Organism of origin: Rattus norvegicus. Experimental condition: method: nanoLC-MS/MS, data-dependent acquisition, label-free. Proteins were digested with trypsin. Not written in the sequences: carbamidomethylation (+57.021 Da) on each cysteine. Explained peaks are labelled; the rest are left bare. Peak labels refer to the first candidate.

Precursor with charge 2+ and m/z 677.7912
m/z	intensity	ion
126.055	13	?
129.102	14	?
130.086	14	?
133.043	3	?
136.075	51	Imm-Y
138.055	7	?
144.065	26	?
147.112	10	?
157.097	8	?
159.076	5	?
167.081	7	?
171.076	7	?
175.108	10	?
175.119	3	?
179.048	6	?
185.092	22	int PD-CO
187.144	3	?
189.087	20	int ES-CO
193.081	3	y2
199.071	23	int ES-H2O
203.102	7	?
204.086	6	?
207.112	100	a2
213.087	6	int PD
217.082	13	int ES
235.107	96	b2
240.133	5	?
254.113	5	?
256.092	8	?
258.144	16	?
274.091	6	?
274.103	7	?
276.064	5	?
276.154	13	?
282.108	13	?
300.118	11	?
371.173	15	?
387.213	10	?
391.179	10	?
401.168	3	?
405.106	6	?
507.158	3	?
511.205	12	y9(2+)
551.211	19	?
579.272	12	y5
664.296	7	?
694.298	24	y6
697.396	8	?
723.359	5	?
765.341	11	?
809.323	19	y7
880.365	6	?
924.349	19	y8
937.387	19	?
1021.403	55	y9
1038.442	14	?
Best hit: AYVPDDDRTESS
Est. probability: 98%
Next best: -
Modifications: none
Calculated mass: 1353.5685 Da
Intensity explained: 56%
Bond coverage: 7 of 11
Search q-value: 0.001
Residues whose order the peaks leave open: A1-Y2, R8-E10